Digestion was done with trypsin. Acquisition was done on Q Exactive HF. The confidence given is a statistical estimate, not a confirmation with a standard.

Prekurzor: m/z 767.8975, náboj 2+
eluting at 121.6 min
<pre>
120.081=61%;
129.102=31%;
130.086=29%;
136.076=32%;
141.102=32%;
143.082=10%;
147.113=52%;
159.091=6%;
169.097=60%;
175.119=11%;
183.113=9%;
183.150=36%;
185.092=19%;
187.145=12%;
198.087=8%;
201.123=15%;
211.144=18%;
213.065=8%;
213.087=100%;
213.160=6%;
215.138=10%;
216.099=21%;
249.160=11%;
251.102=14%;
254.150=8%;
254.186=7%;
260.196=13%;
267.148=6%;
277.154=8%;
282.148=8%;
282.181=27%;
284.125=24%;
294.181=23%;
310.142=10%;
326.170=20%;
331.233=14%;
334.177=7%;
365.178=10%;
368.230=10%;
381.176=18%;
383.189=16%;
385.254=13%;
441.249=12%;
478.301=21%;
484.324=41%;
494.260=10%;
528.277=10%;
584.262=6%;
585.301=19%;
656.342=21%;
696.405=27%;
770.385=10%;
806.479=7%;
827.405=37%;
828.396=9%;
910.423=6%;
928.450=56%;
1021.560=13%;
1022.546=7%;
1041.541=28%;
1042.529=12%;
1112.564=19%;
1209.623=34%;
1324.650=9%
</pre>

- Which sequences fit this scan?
  LPDPALTGNAGSFFK
Reliability: 99%
Alternative assignments: n/a

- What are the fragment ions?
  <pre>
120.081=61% [immonium F];
129.102=31% [y(1)-H2O];
130.086=29% [y(1)-NH3];
136.076=32% [?];
141.102=32% [int(PA-CO)];
143.082=10% [?];
147.113=52% [y(1)];
159.091=6% [?];
169.097=60% [int(PA)];
175.119=11% [?];
183.113=9% [?];
183.150=36% [a(2)];
185.092=19% [int(PD-CO)];
187.145=12% [int(LT-CO)];
198.087=8% [int(AGS-H2O)];
201.123=15% [?];
211.144=18% [b(2)];
213.065=8% [?];
213.087=100% [int(PD)];
213.160=6% [?];
215.138=10% [int(LT)];
216.099=21% [int(AGS)];
249.160=11% [?];
251.102=14% [?];
254.150=8% [?];
254.186=7% [?];
260.196=13% [?];
267.148=6% [?];
277.154=8% [y(2)-NH3];
282.148=8% [?];
282.181=27% [int(PAL)];
284.125=24% [int(DPA)];
294.181=23% [y(2)];
310.142=10% [?];
326.170=20% [b(3)];
331.233=14% [?];
334.177=7% [?];
365.178=10% [?];
368.230=10% [?];
381.176=18% [int(PDPA)];
383.189=16% [?];
385.254=13% [?];
441.249=12% [y(3)];
478.301=21% [?];
484.324=41% [?];
494.260=10% [b(5)];
528.277=10% [y(4)];
584.262=6% [?];
585.301=19% [y(5)];
656.342=21% [y(6)];
696.405=27% [?];
770.385=10% [y(7)];
806.479=7% [?];
827.405=37% [y(8)];
828.396=9% [?];
910.423=6% [?];
928.450=56% [y(9)];
1021.560=13% [?];
1022.546=7% [?];
1041.541=28% [y(10)];
1042.529=12% [?];
1112.564=19% [y(11)];
1209.623=34% [y(12)];
1324.650=9% [y(13)]
</pre>

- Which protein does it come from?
  UDP-N-acetylenolpyruvoylglucosamine reductase (murB, B4F1H7, Proteus mirabilis), residues 220 to 234.

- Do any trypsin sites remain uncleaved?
  No site was missed.

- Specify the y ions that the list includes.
  y1, y2, y3, y4, y5, y6, y7, y8, y9, y10, y11, y12 and y13.

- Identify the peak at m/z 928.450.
  The identity of the m/z 928.450 peak is y(9): the last 9 residues (TGNAGSFFK), charge 1+.